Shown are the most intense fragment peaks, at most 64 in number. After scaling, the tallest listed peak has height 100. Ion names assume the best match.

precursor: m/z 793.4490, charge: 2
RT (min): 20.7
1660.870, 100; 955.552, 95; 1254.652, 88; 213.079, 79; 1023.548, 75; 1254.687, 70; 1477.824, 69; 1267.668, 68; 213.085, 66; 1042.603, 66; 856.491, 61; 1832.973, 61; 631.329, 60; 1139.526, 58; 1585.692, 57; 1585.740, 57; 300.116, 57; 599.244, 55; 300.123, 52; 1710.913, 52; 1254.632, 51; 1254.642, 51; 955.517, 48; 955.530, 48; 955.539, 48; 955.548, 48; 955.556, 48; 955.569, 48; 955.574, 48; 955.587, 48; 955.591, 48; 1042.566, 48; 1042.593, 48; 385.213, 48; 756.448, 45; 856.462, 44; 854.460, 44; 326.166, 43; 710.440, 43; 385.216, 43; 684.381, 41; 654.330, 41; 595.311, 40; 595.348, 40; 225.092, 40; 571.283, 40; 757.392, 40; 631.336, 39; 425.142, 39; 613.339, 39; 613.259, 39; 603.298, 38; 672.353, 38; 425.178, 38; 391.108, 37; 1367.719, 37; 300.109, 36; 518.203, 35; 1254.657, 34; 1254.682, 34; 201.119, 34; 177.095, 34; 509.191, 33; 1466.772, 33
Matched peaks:
* 631.329 = y6
* 757.392 = b7
* 856.491 = b8 +V
* 955.548 = b9 +V
* 1042.566 = b10 +S
* 1254.657 = b12 +PD
* 1367.719 = b13 +I
* 684.381 = b13(2+)
* 1466.772 = b14 +V
* 201.119 = y2-H2O
* 613.339 = y6-H2O
* 1254.687 = y12-H2O
Candidates, best first: {"IAEDKTVVVSPDIVT": "99%"}
Modified residues: none
Theoretical neutral mass: 1584.8611 Da
Mass error: +14.1 ppm
Intensity explained: 17%
Protein: Polypeptide N-acetylgalactosaminyltransferase 6 (GALNT6, Q8NCL4)
Protein's organism: Homo sapiens
Measured neutral mass: 1584.883 Da
Residues the ladder does not order: I1-V7, P11-D12

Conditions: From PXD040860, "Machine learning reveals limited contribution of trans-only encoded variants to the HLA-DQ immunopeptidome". Material from Homo sapiens was analysed. No digest: the peptides were measured without adding a protease. The instrument in this experiment was TripleTOF 5600.